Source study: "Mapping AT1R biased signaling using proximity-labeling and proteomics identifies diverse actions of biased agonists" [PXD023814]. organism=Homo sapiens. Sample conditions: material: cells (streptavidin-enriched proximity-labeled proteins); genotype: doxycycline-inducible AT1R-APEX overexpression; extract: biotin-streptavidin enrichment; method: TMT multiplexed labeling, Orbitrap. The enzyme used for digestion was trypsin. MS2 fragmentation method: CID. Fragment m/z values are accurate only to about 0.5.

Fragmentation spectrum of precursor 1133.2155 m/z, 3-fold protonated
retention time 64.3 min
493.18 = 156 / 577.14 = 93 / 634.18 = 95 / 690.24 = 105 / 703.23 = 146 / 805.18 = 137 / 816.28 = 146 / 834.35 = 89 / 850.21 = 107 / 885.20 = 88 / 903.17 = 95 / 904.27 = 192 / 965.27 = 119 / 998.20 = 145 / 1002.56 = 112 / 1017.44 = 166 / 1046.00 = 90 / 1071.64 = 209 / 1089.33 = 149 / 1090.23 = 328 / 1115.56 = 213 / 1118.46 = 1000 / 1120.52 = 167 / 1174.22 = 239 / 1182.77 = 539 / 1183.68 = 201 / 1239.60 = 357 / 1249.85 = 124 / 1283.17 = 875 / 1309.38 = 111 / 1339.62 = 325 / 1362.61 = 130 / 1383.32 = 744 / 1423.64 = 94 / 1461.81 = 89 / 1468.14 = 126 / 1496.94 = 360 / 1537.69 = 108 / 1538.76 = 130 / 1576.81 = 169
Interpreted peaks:
- y4, 493.18
- y7, 850.21
- y8, 965.27
- y11, 1309.38
- y13, 1537.69
- y18^2, 1118.46
- y19^2, 1182.77
- y20^2, 1239.60
- y22^2, 1339.62
- y25^2, 1468.14
- b7, 634.18
- b9, 834.35
- b9-H2O, 816.28
- b8-H2O or b15^2, 703.23
Best match: DAGYGGLSLSIEGPSK[TMT6plex]VDINTEDLEDGTC[Carbamidomethyl]R (90%)
Modifications: a TMT 6/10/11-plex tag on K16 and carbamidomethylation on C29 | Calculated mass: 3396.6194 Da | Intensity explained: 39% | Bonds covered: 12 of 29 | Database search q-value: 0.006 | From protein: Filamin-A (FLNA, P21333) | Position in protein: 2074-2103 | Species: Homo sapiens | Measured neutral mass: 3396.625 Da | Stretches of unproven order: D1-G5, G6-L7, G13-V17, D18-I19, N20-E22, L24-D26, G27-R30